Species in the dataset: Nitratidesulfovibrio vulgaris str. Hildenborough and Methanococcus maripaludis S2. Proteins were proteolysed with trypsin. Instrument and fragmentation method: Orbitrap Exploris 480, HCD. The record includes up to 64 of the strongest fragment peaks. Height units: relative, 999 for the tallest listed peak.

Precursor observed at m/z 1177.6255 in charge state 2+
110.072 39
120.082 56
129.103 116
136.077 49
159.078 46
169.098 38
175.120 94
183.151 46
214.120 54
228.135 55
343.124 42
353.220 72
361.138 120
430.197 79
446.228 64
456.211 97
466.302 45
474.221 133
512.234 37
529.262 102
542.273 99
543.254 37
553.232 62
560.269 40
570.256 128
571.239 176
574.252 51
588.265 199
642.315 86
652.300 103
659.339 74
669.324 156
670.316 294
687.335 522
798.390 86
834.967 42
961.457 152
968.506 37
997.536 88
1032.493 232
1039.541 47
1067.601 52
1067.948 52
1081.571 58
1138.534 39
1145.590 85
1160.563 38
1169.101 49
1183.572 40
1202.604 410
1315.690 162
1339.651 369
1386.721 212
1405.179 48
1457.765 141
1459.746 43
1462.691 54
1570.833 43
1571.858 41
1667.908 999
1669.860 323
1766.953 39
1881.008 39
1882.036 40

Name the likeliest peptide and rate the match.
SASDLNVPLAAIGIAYQQGYFR (highly likely)

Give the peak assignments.
175.120 → y1
542.273 → y4
798.390 → y6
961.457 → y7
1032.493 → y8
1145.590 → y9
1202.604 → y10
1315.690 → y11
1386.721 → y12
1457.765 → y13
1570.833 → y14
1667.908 → y15
1766.953 → y16
1881.008 → y17
997.536 → y18^2
159.078 → b2
361.138 → b4
474.221 → b5
588.265 → b6
687.335 → b7
968.506 → b10
1039.541 → b11
343.124 → b4-H2O
456.211 → b5-H2O
570.256 → b6-H2O
571.239 → b6-NH3
669.324 → b7-H2O
670.316 → b7-NH3
446.228 → a5
560.269 → a6
659.339 → a7
1169.101 → prec-NH3^2
214.120 → internal NV
228.135 → internal LN
353.220 → internal PLAA
430.197 → internal SDLN
466.302 → internal PLAAI
120.082 → imm(F)
136.077 → imm(Y)